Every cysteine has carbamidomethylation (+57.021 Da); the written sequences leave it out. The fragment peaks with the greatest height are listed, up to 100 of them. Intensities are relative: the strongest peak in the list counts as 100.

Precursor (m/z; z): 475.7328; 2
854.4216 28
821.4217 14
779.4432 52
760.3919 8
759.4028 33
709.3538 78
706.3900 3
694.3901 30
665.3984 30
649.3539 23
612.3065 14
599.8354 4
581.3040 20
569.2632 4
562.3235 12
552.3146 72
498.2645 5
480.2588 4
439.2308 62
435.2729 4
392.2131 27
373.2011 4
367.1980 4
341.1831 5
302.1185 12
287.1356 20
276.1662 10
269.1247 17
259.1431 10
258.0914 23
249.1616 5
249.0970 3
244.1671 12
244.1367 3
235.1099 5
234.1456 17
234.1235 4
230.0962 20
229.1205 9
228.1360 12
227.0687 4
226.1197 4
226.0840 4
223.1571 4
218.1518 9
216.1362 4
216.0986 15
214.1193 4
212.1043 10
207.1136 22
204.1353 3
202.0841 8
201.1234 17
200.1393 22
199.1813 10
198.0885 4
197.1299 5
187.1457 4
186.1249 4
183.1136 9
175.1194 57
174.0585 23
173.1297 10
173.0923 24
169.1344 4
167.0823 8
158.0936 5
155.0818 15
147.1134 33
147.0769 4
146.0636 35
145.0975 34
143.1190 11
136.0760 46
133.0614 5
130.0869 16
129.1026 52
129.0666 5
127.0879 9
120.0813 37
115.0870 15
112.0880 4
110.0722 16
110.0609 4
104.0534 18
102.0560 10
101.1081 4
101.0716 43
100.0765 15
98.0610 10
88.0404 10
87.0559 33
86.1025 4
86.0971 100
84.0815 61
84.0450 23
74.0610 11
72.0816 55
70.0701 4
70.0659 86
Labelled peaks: 147.1134 y1 | 234.1456 y2 | 392.2131 y4 | 562.3235 y6 | 649.3539 y7 | 174.0585 b1 | 302.1185 b2 | 129.1026 y1-H2O | 130.0869 y1-NH3 | 216.1362 y2-H2O | 759.4028 y8-H2O | 760.3919 y8-NH3 | 146.0636 a1 | 84.0450 imm. Q-NH3 | 84.0815 imm. K-NH3 | 86.0971 imm. L/I | 101.0716 imm. Q | 101.1081 imm. K | 104.0534 imm. M
ID: (+42.01)-MQSGISASK (firm, 99%)
Mods: acetylation on the N-terminus; Chemical formula: C38H67N11O15S; Calculated mass: 949.4539 Da; Precursor error: -3.0 ppm; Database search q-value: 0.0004; Source protein: Twinfilin (SMACR_05307, A0A8S8ZSN1); Species: Sordaria macrospora; Precursor neutral mass: 949.451 Da; Residues the ladder does not order: G4-I5, S6-A7

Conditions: Organism: Sordaria macrospora. Sample conditions: material: mycelium; medium: Sordaria Westergaard's medium with 50 nM biotin and 40 mg/L arginine; time: 4 days growth; treatment: biotin boost 10 µM, 30 min; extract: biotin affinity purification (Strep-Tactin). The digest was prepared with trypsin. MS instrument: Q Exactive HF. Charge deconvolution was applied to those fragments whose charge was readable.